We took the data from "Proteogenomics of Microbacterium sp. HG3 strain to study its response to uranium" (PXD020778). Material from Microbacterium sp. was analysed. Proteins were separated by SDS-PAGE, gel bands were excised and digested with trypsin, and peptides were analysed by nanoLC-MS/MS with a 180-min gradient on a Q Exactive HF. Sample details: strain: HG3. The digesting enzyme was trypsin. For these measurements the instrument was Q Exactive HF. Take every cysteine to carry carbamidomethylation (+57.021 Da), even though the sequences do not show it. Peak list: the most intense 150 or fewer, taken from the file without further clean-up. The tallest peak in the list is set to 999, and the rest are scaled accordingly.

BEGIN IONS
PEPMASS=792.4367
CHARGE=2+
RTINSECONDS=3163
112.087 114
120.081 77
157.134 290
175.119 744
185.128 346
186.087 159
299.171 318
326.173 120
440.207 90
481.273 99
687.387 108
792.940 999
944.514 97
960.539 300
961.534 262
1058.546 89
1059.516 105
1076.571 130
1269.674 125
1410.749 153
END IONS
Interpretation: LANPLDGQAPYLRR
Certainty: highly likely, 90%
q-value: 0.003; Measured neutral mass: 1582.859 Da; Residues whose order the peaks leave open: L1-A2, P4-D6, G7-R13
Ion assignments:
| m/z | ion |
|---|---|
| 175.119 | y1 |
| 960.539 | y8 |
| 185.128 | b2 |
| 299.171 | b3 |
| 687.387 | y5-NH3 |
| 1058.546 | y9-NH3 |
| 157.134 | a2 |
| 186.087 | AN internal |
| 326.173 | PLD internal |
| 112.087 | imm(R-NH3) |
| 961.534 | y8 M+1 |